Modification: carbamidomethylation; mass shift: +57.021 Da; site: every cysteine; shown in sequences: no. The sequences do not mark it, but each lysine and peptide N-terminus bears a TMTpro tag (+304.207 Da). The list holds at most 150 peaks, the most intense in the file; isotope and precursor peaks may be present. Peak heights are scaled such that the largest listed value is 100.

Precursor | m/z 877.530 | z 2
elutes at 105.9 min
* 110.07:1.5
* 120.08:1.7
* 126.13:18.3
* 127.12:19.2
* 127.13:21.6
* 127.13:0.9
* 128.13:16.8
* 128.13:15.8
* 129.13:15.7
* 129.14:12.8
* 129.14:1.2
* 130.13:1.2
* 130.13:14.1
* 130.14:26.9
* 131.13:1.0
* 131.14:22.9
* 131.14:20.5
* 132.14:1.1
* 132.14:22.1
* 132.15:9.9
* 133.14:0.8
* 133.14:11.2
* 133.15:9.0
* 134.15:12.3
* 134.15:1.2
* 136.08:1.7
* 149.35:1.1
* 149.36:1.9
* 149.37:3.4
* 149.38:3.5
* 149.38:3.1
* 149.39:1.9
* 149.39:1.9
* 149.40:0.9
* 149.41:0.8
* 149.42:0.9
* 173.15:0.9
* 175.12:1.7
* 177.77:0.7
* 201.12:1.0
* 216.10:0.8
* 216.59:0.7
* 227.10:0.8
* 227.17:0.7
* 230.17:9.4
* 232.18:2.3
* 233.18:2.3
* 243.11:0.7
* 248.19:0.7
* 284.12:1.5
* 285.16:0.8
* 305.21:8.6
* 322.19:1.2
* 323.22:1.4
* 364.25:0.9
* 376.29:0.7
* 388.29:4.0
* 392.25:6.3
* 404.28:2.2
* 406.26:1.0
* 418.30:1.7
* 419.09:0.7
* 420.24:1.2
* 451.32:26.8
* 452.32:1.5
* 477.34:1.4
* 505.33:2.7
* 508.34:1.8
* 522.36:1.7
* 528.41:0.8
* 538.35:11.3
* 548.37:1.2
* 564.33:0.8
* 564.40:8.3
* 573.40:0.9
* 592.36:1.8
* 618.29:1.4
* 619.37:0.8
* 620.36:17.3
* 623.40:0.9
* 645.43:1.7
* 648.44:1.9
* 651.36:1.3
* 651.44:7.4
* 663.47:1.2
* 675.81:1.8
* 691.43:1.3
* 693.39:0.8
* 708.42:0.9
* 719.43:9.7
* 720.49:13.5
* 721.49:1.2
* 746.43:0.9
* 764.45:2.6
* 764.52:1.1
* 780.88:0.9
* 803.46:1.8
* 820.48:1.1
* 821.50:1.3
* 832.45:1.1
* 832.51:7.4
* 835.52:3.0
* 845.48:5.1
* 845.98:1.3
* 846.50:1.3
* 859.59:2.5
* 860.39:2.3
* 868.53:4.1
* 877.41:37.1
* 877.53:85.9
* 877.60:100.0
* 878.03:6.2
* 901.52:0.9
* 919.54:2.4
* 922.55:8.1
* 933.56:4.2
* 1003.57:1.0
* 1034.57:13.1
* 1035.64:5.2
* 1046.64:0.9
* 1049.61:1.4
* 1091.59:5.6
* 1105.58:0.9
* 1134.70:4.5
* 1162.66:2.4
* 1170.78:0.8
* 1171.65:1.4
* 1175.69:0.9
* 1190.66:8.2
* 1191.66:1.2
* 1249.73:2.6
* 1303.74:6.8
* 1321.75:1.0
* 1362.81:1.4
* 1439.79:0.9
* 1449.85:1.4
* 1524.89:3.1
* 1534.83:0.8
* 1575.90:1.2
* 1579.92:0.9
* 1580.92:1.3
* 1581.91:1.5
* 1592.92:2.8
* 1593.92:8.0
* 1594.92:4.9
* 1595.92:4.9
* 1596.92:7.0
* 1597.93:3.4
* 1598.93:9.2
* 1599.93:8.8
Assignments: precursor++ 877.53, reporter 130.14, y1 451.32, reporter 131.14, reporter 132.14, reporter 127.13, reporter 131.14, reporter 127.12, reporter 126.13, b3 620.36, reporter 128.13, reporter 128.13, reporter 129.13, reporter 130.13, y4 720.49, b7 1034.57, reporter 129.14, reporter 134.15, reporter 133.14, reporter 132.15, b4 719.43, reporter 133.15, tag ion 305.21, y2 564.40, b9 1190.66, y6 922.55, b5 832.51, b10 1303.74, b1 392.25, precursor++ isotope 878.03, b8 1091.59, y7 1035.64, y8 1134.70, precursor-H2O++ 868.53, y5 835.52, b2 505.33, y9 1249.73, b6 919.54, a9 1162.66, a3 592.36, y1 isotope 452.32, y10 1362.81, a2 477.34, a4 691.43, reporter 129.14, y3 663.47, reporter 134.15, y4 isotope 721.49, b9 isotope 1191.66, reporter 130.13, reporter 132.14, int. LS 201.12, reporter 131.13, reporter 127.13, a1 364.25, reporter 133.14
Assignment: SLDVLSDGVLK (confidence 99%)
Chemical formula: C66[13C]14H138N14[15N]4O24
Intensity explained: 62%
Bond coverage: 10 of 10
Observed mass: 1753.045 Da
Order not shown by the fragments: none

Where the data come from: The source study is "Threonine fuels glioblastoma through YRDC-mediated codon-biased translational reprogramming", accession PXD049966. Taxon: Homo sapiens. Digestion enzyme: trypsin. Note that the data were acquired on Orbitrap Fusion Lumos with HCD fragmentation.